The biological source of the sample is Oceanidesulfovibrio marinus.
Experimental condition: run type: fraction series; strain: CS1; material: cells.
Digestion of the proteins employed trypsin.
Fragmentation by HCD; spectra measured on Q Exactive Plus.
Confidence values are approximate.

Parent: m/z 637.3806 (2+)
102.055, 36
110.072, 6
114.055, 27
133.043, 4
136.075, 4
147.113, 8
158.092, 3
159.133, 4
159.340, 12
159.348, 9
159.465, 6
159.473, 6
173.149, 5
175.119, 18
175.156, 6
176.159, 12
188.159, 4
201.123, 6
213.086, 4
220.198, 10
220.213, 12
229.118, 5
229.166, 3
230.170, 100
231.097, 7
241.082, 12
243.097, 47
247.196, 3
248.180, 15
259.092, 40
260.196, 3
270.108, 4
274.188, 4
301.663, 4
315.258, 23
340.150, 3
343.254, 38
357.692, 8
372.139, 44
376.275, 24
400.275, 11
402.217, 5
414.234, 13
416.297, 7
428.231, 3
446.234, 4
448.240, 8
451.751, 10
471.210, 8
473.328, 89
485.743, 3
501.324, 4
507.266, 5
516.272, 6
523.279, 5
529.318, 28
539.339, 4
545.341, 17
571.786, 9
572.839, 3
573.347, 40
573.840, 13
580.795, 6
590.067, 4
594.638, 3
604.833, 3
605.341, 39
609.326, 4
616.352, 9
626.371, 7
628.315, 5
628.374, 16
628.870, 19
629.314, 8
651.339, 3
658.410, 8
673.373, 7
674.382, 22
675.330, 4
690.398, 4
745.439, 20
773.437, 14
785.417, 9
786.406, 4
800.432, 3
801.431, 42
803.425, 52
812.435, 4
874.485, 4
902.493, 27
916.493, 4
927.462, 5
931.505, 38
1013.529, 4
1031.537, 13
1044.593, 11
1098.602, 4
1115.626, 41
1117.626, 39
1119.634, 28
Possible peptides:
1) (+229.16)-IGESGQPK(+229.16)	99%
PTMs: a TMT 6/10/11-plex tag on the N-terminus and a TMT 6/10/11-plex tag on K8 | Intensity explained: 37% | Cleavages seen: 7 of 7 | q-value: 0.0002 | Protein match: Large ribosomal subunit assembly factor BipA (typA, A0A6P1ZH34) | Species: Oceanidesulfovibrio marinus | Observed mass: 1272.747 Da
Peak labels: E immonium 102.055 | whole tag 230.170 | a1 315.258 | b1 343.254 | y1 376.275 | b2 400.275 | y2 473.328 | a3 501.324 | b3 529.318 | b4 616.352 | p-H2O 2+ 628.374 | p-NH3 2+ 628.870 | y4 658.410 | b5 673.373 | y5 745.439 | a6 773.437 | b6 801.431 | y6 874.485 | y7 931.505